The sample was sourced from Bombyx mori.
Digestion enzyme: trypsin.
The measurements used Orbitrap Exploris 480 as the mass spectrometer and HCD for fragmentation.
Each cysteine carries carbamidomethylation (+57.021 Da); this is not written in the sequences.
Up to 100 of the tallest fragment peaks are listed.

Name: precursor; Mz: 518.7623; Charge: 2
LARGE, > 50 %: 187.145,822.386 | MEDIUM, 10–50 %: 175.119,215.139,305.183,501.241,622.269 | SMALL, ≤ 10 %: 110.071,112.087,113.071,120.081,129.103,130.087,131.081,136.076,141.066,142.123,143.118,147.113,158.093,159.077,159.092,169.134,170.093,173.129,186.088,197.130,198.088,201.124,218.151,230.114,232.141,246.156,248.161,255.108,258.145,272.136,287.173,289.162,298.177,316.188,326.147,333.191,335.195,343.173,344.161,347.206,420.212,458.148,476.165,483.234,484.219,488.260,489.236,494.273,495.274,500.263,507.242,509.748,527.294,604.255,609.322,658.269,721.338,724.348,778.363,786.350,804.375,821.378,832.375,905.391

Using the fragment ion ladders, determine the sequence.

Neutral mass 1035.510 Da (precursor m/z 518.7623, 2+).

We read the y series from the C-terminus, starting from water plus a proton (19.018):
y1 147.113: +128.095 = K
y2 248.161: +101.048 = T
y3 305.183: +57.022 = G
y4 420.212: +115.029 = a mass that would fit D
y5 507.242: +87.030 = S
y6 622.269: +115.027 = D
y7 721.338: +99.069 = V
y8 822.386: +101.048 = T
Gap between the last y ion and the whole peptide (MH+): 214.13 = perhaps L/I + T (order unknown)

Reading from the N-terminal end, the b series starts at a proton (1.007):
b2 215.139: +214.132 = perhaps L/I + T (order unknown)
b3 316.188: +101.049 = T

What the steps support is [214.132 Da]TVDS[115.029 Da]GTK; they leave the rest open.

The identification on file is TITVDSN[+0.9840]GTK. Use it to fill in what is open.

- TI: calculated 214.132, observed 214.132
- N[+0.9840]: calculated 115.027, observed 115.029
Its calculated mass is 1035.508 Da, and the precursor gives 1035.510.

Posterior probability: 99%
Annotation: y1-H2O+ = 129.103 | y1-NH3+ = 130.087 | GT-CO internal = 131.081 | GT-H2O internal = 141.066 | y1+ = 147.113 | GT internal = 159.077 | TV-CO internal = 173.129 | a2+ = 187.145 | b2-H2O+ = 197.130 | TV internal = 201.124 | b2+ = 215.139 | y2+ = 248.161 | y3-H2O+ = 287.173 | b3-H2O+ = 298.177 | y3+ = 305.183 | b3+ = 316.188 | y4+ = 420.212 | y5-H2O+ = 489.236 | y5+ = 507.242 | y6-H2O+ = 604.255 | y6+ = 622.269 | y7+ = 721.338 | y8-H2O+ = 804.375 | y8+ = 822.386